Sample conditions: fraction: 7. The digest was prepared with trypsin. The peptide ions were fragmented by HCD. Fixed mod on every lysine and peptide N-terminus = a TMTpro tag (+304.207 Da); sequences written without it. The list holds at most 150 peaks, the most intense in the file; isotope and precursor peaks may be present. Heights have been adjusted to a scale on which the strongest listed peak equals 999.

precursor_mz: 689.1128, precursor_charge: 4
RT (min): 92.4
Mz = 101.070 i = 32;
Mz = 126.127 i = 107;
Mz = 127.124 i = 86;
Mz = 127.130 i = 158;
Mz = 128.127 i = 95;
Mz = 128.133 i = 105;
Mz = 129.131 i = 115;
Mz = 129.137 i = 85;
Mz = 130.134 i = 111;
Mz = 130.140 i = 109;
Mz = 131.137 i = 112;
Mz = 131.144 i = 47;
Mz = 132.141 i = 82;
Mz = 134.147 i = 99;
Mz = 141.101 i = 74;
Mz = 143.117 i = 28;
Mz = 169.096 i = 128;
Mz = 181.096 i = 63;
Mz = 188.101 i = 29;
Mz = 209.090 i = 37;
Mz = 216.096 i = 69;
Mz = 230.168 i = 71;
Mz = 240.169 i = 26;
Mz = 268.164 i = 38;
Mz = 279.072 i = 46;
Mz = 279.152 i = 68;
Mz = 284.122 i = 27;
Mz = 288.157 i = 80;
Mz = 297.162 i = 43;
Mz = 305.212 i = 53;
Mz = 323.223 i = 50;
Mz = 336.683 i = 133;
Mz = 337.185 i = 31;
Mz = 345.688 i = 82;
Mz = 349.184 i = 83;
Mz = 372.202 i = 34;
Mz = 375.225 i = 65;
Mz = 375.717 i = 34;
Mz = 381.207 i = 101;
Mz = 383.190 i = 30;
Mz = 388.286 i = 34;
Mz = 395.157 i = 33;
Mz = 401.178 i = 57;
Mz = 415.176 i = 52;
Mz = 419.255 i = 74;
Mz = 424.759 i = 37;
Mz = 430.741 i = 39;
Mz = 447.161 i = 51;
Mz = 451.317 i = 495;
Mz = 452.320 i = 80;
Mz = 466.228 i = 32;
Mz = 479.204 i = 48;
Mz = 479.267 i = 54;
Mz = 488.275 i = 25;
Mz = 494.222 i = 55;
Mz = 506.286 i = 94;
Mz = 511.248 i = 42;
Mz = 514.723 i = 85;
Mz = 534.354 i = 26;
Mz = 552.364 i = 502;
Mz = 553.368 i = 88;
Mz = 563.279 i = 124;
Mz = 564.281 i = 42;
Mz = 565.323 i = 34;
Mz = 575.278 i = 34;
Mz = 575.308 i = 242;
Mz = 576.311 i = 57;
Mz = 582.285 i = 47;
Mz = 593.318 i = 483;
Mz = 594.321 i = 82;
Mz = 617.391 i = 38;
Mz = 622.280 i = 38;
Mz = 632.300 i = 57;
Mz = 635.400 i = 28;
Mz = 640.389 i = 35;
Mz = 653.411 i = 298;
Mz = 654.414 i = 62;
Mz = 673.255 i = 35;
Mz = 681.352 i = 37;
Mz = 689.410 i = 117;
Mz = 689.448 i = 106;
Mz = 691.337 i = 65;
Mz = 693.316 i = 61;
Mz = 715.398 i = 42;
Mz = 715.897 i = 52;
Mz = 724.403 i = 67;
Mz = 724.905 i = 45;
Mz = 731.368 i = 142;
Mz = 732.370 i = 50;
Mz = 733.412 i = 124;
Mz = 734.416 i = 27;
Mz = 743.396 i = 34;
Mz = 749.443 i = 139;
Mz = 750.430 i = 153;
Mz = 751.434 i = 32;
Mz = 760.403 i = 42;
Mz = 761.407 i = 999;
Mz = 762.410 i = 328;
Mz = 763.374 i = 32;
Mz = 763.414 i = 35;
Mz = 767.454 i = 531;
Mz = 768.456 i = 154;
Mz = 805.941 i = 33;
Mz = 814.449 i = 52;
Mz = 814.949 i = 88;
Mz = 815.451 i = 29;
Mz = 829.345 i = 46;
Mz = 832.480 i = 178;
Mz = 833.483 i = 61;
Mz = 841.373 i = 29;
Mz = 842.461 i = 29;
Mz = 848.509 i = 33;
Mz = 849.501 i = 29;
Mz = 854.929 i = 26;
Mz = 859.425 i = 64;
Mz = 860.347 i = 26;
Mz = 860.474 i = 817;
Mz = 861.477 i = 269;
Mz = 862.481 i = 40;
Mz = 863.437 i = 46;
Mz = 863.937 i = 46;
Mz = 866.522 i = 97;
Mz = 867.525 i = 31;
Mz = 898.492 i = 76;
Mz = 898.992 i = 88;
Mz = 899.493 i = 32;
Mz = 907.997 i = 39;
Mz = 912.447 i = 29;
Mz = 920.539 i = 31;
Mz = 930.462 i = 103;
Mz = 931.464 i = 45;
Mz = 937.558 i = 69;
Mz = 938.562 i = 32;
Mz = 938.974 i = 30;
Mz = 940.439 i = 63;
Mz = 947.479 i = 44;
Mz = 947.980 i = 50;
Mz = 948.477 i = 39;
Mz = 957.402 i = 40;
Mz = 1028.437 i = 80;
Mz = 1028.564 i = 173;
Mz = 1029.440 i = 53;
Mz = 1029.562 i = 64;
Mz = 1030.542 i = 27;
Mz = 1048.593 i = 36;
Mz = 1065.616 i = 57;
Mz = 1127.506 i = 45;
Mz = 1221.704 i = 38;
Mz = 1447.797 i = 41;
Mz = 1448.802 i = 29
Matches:
1. NSSPAVPAPT(ph)PEGVQAVNTTK | 0.99
Chemical formula: C104[13C]14H196N27[15N]4O41P | Calculated mass: 2752.4294 Da | Mass error: -2.6 ppm | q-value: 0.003 | Observed mass: 2752.422 Da | Residues the ladder does not order: P4-A5, P7-A8, P9-T10, P11-E12, G13-V14
Matched peaks:
imm(Q)	101.070
reporter ion	126.127
reporter ion	127.124
reporter ion	127.130
reporter ion	128.127
reporter ion	128.133
reporter ion	129.131
reporter ion	129.137
reporter ion	130.134
reporter ion	130.140
reporter ion	131.137
reporter ion	131.144
reporter ion	132.141
reporter ion	134.147
int PA-CO	141.101
int PA	169.096
int NT-CO	188.101
int NT	216.096
int PAV	268.164
int PT(ph)	279.072
int PEG	284.122
tag ion	305.212
y4-H2O++	375.225
y4-NH3++	375.717
int PEGV	383.190
b1	419.255
y5-H2O++	424.759
int PAPT(ph)	447.161
y1	451.317
y1 isotope	452.320
b2-H2O	488.275
b2	506.286
int PEGVQ	511.248
y2-H2O	534.354
y2	552.364
y2 isotope	553.368
a3	565.323
b3-H2O	575.308
b3-H2O isotope	576.311
int PEGVQA	582.285
b3	593.318
b3 isotope	594.321
y3-H2O	635.400
y3	653.411
y3 isotope	654.414
int PAPT(ph)PE	673.255
y11-H2O++	715.398
y11-NH3++	715.897
y11++	724.403
y11++ isotope	724.905
a5	733.412
a5 isotope	734.416
b5-H2O	743.396
y4-H2O	749.443
y4-NH3	750.430
y4-NH3 isotope	751.434
b5	761.407
b5 isotope	762.410
b5 2nd isotope	763.414
y4	767.454
y4 isotope	768.456
y13-H3PO4++	814.449
y13-H3PO4++ isotope	814.949
y13-H3PO4++ 2nd isotope	815.451
a6	832.480
a6 isotope	833.483
b6-H2O	842.461
y5-H2O	848.509
y5-NH3	849.501
y13-NH3++	854.929
b6	860.474
b6 isotope	861.477
b6 2nd isotope	862.481
y13++	863.437
y13++ isotope	863.937
y5	866.522
y5 isotope	867.525
y15-H3PO4++	898.492
y15-H3PO4++ isotope	898.992
y15-H3PO4++ 2nd isotope	899.493
y6-NH3	920.539
y6	937.558
y6 isotope	938.562
y15-NH3++	938.974
y15++	947.479
y15++ isotope	947.980
y15++ 2nd isotope	948.477
b8	1028.564
b8 isotope	1029.562
y7-NH3	1048.593
y7	1065.616
y9	1221.704
y11	1447.797
y11 isotope	1448.802